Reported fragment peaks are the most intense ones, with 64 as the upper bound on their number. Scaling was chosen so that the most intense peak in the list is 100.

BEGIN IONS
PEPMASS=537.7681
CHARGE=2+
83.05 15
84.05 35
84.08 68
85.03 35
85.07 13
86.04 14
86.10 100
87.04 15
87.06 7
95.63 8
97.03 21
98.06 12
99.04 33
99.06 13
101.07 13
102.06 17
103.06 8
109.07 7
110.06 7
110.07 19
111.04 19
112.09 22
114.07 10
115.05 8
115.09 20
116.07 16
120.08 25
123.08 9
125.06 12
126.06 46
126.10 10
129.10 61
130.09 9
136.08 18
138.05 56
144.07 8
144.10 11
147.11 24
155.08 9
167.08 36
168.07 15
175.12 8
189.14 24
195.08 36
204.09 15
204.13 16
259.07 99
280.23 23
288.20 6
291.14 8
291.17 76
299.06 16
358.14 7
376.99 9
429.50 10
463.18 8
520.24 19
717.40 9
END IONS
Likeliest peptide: [Gln->pyro-Glu]-QM[Oxidation]VNQAISGK
Conf.: probable
Modifications: cyclisation to pyroglutamate on the N-terminus and oxidation on M2
Molecular formula: C44H75N13O16S
Theoretical neutral mass: 1073.5175 Da
Precursor error: +3.8 ppm
Share of listed intensity explained: 43%
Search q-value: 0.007
Assignments: a1 84.05, immonium K-17 84.08, immonium L/I 86.10, immonium N 87.06, immonium Q 101.07, y1-18 129.10, y1-17 130.09, y1 147.11, b2-64 195.08, y2 204.13, b2 259.07, y3 291.17, b3 358.14, y7 717.40

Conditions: Sample conditions: material: pottery residue (ceramic sherd powder); setting: archaeological site, Early Bronze Age ritual enclosure; time: Early Bronze Age (third millennium BCE); extract: sequential acidic and alkaline SDS extraction, pooled. Proteolysis was carried out with trypsin. Acquisition was done on Q Exactive Plus. Fragment peaks have been charge-reduced to 1+ wherever their charge could be determined.